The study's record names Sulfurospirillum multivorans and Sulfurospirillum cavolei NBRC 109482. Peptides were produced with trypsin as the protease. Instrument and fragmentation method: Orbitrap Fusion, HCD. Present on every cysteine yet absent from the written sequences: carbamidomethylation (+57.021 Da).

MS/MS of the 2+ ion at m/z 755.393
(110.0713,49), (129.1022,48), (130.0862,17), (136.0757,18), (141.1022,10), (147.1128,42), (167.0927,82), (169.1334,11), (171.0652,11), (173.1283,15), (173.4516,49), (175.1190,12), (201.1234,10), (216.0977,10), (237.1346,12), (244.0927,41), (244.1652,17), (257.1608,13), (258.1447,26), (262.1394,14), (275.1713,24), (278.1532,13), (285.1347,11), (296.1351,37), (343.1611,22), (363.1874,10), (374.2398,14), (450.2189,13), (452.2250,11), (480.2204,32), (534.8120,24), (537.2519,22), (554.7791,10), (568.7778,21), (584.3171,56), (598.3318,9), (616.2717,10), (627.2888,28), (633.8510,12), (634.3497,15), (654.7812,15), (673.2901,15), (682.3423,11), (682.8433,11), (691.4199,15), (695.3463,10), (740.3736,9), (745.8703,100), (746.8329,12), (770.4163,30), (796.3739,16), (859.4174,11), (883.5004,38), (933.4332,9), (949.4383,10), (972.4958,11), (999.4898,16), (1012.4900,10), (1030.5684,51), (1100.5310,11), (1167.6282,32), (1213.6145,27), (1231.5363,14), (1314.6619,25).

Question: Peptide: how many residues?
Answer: Its length is 13 residues.

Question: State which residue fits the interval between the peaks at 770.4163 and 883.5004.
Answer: Spacing 113.0841 -> leucine or isoleucine (L/I), residue mass 113.0841.

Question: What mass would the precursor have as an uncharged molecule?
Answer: Neutral mass: 1508.771 Da; formula: (m/z − 1.00728) × 2.

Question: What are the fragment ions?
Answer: 147.1128 y(1), 275.1713 y(2), 374.2398 y(3), 598.3318 y(5), 770.4163 y(7), 883.5004 y(8), 1030.5684 y(9), 1167.6282 y(10), 584.3171 y(10)++, 633.8510 y(11)++, 244.0927 b(2), 343.1611 b(3), 480.2204 b(4), 627.2888 b(5), 740.3736 b(6), 999.4898 b(9), 568.7778 b(10)++, 682.3423 b(12)++, 129.1022 y(1)-H2O, 130.0862 y(1)-NH3, 257.1608 y(2)-H2O, 258.1447 y(2)-NH3, 216.0977 a(2), 452.2250 a(4), 237.1346 internal VH, 285.1347 internal HF, 296.1351 internal ASH, 110.0713 imm. H, 634.3497 y(11)++ M+1, 682.8433 b(12)++ M+1

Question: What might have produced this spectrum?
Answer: NEVHFITASHVQK (confidence 0.99)

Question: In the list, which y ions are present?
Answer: y1, y2, y3, y5, y7, y8, y9, y10 and y11.